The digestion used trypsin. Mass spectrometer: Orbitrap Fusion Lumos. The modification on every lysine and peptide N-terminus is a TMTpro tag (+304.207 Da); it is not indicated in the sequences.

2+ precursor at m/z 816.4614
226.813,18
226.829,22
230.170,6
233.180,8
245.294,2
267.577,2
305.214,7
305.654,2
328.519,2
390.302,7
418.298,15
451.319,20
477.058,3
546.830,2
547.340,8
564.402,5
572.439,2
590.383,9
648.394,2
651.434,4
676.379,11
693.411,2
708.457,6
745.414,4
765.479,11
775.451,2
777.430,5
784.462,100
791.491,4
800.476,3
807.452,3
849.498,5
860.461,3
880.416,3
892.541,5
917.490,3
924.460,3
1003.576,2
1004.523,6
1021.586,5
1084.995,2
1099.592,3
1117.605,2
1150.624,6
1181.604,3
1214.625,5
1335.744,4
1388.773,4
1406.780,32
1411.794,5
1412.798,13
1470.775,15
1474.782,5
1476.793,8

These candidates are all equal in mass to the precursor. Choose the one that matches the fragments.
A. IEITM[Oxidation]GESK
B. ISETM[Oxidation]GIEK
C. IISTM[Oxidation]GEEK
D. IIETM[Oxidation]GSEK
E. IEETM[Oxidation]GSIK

E, i.e. IEETM[Oxidation]GSIK. Counting the matched b and y ions gives 5 for A, 4 for B, 4 for C, 4 for D and 11 for E.

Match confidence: almost certain, 99%
Interpreted peaks:
whole tag	305.214
a1	390.302
b1	418.298
y1	451.319
b2	547.340
y2	564.402
a3	648.394
y3	651.434
b3	676.379
y4	708.457
b4	777.430
p-CH4SO^2+	784.462
y5-CH4SO	791.491
p-H2O^2+	807.452
b5-CH4SO	860.461
y6-CH4SO	892.541
b6-CH4SO	917.490
b5	924.460
b7-CH4SO	1004.523
y7-CH4SO	1021.586
b8-CH4SO	1117.605
y8-CH4SO	1150.624
b8	1181.604
y8	1214.625